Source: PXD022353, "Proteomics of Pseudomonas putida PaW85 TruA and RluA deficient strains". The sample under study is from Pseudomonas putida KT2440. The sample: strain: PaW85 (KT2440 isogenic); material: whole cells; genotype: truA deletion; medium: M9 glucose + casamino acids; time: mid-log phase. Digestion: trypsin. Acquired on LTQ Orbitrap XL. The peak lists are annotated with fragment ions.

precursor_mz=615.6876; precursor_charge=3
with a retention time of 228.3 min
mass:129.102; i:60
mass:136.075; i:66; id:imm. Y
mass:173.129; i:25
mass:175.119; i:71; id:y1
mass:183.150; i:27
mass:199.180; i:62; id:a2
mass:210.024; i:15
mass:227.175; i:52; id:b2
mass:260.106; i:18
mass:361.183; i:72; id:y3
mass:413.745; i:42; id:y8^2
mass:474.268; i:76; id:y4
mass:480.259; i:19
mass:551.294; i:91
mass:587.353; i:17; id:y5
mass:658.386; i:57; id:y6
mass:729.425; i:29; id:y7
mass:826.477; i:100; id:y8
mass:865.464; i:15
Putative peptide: LLLNTLYTSPAALLGER - 0.99
Modified residues: none | Chemical formula: C84H141N21O25 | Calculated monoisotopic mass: 1844.0407 Da | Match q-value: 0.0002 | Protein match: 4-alpha-glucanotransferase (malQ, Q88FN7) | Residues: 216-232 | Precursor neutral mass: 1844.041 Da